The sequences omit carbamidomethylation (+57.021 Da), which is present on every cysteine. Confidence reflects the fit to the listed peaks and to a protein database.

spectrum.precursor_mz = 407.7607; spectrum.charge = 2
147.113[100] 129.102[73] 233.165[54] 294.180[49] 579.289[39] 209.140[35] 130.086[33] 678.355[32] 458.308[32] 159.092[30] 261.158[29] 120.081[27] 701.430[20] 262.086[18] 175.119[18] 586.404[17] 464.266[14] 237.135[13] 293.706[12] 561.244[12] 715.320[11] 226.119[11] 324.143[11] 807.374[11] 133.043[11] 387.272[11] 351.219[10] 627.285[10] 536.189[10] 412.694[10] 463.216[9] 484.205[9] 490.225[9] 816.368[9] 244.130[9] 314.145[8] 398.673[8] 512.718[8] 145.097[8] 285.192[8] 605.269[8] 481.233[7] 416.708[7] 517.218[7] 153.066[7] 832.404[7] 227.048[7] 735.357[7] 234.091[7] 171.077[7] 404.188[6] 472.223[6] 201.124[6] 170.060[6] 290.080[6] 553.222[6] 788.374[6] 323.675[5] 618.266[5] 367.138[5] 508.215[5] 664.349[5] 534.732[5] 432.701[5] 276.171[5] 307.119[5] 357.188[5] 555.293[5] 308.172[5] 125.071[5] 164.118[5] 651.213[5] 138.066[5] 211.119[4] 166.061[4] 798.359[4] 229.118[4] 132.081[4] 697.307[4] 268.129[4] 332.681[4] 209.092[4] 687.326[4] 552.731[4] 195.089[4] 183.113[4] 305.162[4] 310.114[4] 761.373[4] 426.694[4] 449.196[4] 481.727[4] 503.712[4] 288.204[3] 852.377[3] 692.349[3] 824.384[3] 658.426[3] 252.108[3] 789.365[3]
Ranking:
1. LDKAVIR [0.90]
Elemental formula: C36H67N11O10; Theoretical neutral mass: 813.5072 Da; Explained intensity: 12%; Bonds covered: 6 of 6; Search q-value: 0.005; Neutral mass: 813.507 Da; Order taken from the database: none
Annotation:
175.119: y1
201.124: a2
229.118: b2
285.192: y5-NH3++
288.204: y2
293.706: y5++
351.219: y6++
387.272: y3
458.308: y4
586.404: y5
701.430: y6

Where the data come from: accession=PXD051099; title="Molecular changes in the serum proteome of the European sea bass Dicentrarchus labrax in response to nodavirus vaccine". The origin of the sample is Dicentrarchus labrax. Sample conditions: material: blood serum. The digesting enzyme was trypsin. Analysis was carried out on Orbitrap Exploris 480.